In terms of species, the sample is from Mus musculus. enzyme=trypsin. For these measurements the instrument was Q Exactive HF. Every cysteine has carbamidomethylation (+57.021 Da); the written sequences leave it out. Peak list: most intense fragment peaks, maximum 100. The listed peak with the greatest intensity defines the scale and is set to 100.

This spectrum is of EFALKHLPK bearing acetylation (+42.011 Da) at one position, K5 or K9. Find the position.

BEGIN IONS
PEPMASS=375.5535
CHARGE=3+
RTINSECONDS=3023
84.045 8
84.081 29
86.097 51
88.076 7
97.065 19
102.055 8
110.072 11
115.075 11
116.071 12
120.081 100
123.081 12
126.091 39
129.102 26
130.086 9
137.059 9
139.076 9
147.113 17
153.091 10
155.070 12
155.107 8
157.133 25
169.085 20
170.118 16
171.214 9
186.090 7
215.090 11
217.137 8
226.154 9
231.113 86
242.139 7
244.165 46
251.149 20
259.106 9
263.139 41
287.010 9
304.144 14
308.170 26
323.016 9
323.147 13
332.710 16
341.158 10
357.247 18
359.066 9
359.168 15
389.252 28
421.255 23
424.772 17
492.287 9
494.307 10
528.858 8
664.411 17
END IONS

The modification lies on K5, hence EFALK(ac)HLPK. Fits K5, not K9: y1 at 147.113, y2 at 244.165 and y3 at 357.247.

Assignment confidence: firm, 99%
Annotated peaks:
120.081  Imm-F
86.097  Imm-L/I
244.165  y2
126.091  Imm-K(ac)-NH3
84.081  Imm-K-NH3
389.252  y6^2
129.102  y1-H2O
421.255  internal-LK(ac)H
357.247  y3
424.772  y7^2
147.113  y1
664.411  y5
332.710  y5^2
110.072  Imm-H
494.307  y4
259.106  b2-H2O
226.154  y2-H2O
130.086  y1-NH3
84.045  Imm-E-H2O
102.055  a1